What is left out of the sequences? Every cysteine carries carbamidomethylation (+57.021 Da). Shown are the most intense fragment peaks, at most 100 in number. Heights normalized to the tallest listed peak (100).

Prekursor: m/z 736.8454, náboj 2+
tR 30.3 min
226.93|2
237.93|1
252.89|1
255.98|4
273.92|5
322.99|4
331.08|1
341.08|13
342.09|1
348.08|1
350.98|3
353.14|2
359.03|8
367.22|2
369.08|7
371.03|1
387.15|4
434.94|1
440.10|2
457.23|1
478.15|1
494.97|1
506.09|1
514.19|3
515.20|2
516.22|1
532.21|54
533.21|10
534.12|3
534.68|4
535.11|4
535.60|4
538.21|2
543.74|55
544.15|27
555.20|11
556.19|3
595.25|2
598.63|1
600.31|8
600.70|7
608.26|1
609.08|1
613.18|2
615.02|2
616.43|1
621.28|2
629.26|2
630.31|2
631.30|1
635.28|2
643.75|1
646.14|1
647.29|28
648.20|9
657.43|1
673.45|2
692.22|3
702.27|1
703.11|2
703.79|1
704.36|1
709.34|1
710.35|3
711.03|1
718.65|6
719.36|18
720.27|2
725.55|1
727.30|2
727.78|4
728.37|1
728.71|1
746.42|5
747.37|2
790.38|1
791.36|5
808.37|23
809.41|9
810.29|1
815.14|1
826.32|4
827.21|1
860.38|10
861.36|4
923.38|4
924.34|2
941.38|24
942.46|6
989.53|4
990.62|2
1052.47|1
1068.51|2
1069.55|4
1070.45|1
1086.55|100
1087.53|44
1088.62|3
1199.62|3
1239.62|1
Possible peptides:
  EGSLPENVDPSNSK: 99%
Modified residues: none
Bonds covered: 7 of 13
Observed mass: 1471.676 Da
Fragment matches:
- y5, 532.21
- y6, 647.29
- y7, 746.42
- y8, 860.38
- y9, 989.53
- y10, 1086.55
- y10^2, 543.74
- y11, 1199.62
- y11^2, 600.31
- b4, 387.15
- b7, 727.30
- b8, 826.32
- b9, 941.38
- y5-18, 514.19
- y6-17, 630.31
- y10-17, 1069.55
- b3-18, 255.98
- b4-18, 369.08
- b6-18, 595.25
- b7-17, 710.35
- b8-18, 808.37
- b9-18, 923.38
- a4, 359.03
- precursor-18^2, 727.78
- y5 isotope, 533.21
- y6-17 isotope, 631.30
- y6 isotope, 648.20
- y7 isotope, 747.37
- b8-18 isotope, 809.41
- b8 isotope, 827.21
- y8 isotope, 861.36
- b9 isotope, 942.46
- y9 isotope, 990.62
- y10-17 isotope, 1070.45
- y10 isotope, 1087.53

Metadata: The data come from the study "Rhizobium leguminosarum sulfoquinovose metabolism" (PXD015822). organism=Rhizobium cf. leguminosarum. Enzyme used for proteolysis: trypsin. Instrument: LTQ Orbitrap Elite; fragmentation: CID. Fragment tolerance: 0.5 m/z.